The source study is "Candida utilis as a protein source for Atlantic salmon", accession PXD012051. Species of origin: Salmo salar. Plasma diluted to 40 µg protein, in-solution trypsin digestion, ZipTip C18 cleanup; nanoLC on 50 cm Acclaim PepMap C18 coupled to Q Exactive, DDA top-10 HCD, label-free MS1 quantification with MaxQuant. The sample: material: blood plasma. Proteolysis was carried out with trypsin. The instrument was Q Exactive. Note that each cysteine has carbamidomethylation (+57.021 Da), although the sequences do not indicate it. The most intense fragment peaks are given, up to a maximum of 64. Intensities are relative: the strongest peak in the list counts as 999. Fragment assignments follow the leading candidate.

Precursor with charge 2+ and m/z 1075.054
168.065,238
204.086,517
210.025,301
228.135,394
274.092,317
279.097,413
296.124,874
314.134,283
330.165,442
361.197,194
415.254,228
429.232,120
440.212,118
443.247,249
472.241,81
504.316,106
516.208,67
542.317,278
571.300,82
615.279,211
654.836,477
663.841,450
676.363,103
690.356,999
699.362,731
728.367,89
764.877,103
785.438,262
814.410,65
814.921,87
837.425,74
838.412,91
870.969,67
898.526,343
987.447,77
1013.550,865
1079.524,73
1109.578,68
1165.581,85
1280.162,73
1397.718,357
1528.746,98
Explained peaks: 296.12 y2 | 330.17 b3 | 443.25 b4 | 542.32 b5 | 785.44 b7 | 898.53 b8 | 1013.55 b9 | 663.84 b12^2 | 1397.72 b13 | 699.36 b13^2 | 1528.75 b14 | 764.88 b14^2 | 814.41 b15^2 | 870.97 b16^2 | 279.10 y2-NH3 | 654.84 b12-H2O^2 | 690.36 b13-H2O^2 | 415.25 a4 | 228.14 int. IN | 314.13 int. PDT | 429.23 int. TDIV | 472.24 int. KDLD | 516.21 int. PDTAM | 615.28 int. PDTAMV
Suggested sequence: ITDIVKDLDPDTAMVLINY (confident, 99%)
Backbone bonds with an ion: 12 of 18 | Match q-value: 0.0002 | Protein: Alpha-1-antitrypsin homolog (LOC106608112, A0A1S3SAE4) | Residues: 201-219 | Protein's organism: Salmo salar | Measured neutral mass: 2148.093 Da | Stretches of unproven order: I1-D3, K6-D7, P10-T12, N18-Y19